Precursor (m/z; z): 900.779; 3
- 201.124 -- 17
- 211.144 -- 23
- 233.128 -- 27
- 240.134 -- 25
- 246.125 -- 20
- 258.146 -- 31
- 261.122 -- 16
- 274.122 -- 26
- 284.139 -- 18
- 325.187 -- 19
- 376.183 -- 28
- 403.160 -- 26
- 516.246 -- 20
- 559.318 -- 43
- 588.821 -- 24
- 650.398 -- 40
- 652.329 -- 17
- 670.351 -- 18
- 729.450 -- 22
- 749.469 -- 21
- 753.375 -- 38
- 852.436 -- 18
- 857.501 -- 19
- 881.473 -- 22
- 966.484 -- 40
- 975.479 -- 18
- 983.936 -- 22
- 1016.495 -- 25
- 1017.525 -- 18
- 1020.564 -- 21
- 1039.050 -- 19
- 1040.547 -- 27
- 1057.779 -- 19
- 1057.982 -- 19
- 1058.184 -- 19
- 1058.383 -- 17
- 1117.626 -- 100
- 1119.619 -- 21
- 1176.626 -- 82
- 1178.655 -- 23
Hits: {"SWELVC(+57.02)SLLGESYPINVTYIGDGK": 0.90}
Calculated mass: 2699.3153 Da | Explained intensity: 37% | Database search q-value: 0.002 | From protein: Propionyl-CoA carboxylase alpha chain, mitochondrial (NEMVEDRAFT_v1g171935, A7SLP5) | Position in protein: 535-558 | Taxon: Nematostella vectensis | Observed mass: 2699.315 Da | Termini: one end was not made by the enzyme | Stretches of unproven order: S1-W2, V5-L8, L9-S12, P14-I15, Y19-I20, G21-K24
Peak labels: 246.13 = a2, 274.12 = b2, 325.19 = int(PIN), 376.18 = y4, 403.16 = b3, 516.25 = b4, 588.82 = y11^2+, 652.33 = y6, 670.35 = y12^2+, 753.38 = y7, 852.44 = y8, 966.48 = y9, 975.48 = b8, 1176.63 = y11

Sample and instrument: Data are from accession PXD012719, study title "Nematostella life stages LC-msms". The sample was obtained from Nematostella vectensis. The study compares proteomes, especially toxin abundances, across life stages of the sea anemone Nematostella vectensis. Unfertilized eggs (4 replicates) were re-run separately from other stages to avoid carry-over of abundant adult toxins, and one adult female sample was re-run for comparability with the earlier dataset. Protease: trypsin. Instrument used: Q Exactive. Fragmentation used: HCD.